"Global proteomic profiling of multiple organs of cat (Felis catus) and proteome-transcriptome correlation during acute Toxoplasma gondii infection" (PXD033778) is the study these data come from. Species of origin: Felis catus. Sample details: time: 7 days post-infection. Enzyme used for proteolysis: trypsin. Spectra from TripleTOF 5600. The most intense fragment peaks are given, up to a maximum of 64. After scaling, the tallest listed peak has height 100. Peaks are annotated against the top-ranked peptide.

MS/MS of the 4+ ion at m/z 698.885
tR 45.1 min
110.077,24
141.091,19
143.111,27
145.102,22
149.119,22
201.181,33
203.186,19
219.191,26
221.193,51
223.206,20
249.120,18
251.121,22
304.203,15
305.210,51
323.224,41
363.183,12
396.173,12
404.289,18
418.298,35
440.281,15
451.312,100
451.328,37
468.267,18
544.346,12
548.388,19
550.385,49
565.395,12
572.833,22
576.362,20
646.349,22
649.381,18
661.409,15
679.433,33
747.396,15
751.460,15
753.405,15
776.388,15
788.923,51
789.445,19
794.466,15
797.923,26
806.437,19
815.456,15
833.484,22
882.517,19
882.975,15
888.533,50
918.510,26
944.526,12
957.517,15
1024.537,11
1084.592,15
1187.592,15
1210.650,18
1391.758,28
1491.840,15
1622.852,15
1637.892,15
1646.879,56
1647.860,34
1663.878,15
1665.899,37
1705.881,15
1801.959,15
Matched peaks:
451.31,y1
550.39,y2
679.43,y3
957.52,y5
468.27,b1
572.83,b4++
646.35,b5++
747.40,b7++
797.92,b8++
1665.90,b9
882.98,b10++
918.51,b11++
661.41,y3-H2O
788.92,b8-H2O++
1647.86,b9-H2O
440.28,a1
305.21,cleaved tag
Plausible peptides:
- (+304.21)-YK(+304.21)EDFTTTAVAMFEVK(+304.21) | 0.99
Mods: an iTRAQ 8-plex tag on the N-terminus, an iTRAQ 8-plex tag on K2 and an iTRAQ 8-plex tag on K16; Chemical formula: C107[13C]21H202N27[15N]3O36S; Intensity explained: 35%; Backbone bonds with an ion: 11 of 15; Protein match: Anaphylatoxin-like domain-containing protein (A0ABI7X0R5); Residues: 241-256; Precursor neutral mass: 2791.511 Da